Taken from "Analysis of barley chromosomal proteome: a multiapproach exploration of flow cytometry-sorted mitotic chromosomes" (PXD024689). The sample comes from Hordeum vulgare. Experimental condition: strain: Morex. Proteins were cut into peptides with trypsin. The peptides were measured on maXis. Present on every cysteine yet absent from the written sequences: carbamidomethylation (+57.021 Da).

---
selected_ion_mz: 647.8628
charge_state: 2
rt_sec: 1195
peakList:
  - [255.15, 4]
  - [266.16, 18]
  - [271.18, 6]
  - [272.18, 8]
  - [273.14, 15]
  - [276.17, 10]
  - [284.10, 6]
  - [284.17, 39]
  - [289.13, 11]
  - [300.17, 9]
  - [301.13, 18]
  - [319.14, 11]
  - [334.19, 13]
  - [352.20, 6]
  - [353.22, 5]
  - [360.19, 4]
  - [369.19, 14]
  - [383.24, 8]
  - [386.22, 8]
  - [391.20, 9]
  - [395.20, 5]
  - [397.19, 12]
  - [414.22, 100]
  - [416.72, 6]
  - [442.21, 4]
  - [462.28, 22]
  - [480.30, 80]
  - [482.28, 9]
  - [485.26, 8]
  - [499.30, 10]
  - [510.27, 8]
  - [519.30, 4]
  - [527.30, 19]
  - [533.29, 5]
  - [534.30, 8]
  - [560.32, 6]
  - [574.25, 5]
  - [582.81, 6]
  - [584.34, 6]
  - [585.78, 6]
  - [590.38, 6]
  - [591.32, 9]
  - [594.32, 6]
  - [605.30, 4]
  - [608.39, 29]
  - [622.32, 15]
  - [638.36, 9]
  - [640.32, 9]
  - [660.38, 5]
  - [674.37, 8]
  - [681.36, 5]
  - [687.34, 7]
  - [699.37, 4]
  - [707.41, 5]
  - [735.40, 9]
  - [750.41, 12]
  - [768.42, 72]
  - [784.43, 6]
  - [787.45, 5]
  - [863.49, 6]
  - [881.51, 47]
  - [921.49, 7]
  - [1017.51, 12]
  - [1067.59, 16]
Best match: INWLCKPVHK
Confidence in the match: very strong, 99%
Elemental formula: C60H95N17O13S; Monoisotopic mass: 1293.7016 Da; Precursor mass error: +7.3 ppm; Bonds covered: 8 of 9; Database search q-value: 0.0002; Residues the ladder does not order: H9-K10
Ions assigned: [(266.16, "y2-H2O+"), (272.18, "int(WL-CO)"), (273.14, "int(NW-CO)"), (284.17, "y2+"), (289.13, "int(CK)"), (300.17, "int(WL)"), (301.13, "int(NW)"), (334.19, "int(PVH)"), (383.24, "y3+"), (386.22, "a3+"), (397.19, "b3-NH3+"), (414.22, "b3+"), (462.28, "y4-H2O+"), (480.30, "y4+"), (485.26, "int(CKPV)"), (510.27, "b4-NH3+"), (527.30, "b4+"), (534.30, "y8++"), (574.25, "int(NWLC)"), (582.81, "y9-NH3++"), (591.32, "y9++"), (608.39, "y5+"), (687.34, "b5+"), (768.42, "y6+"), (881.51, "y7+"), (1067.59, "y8+")]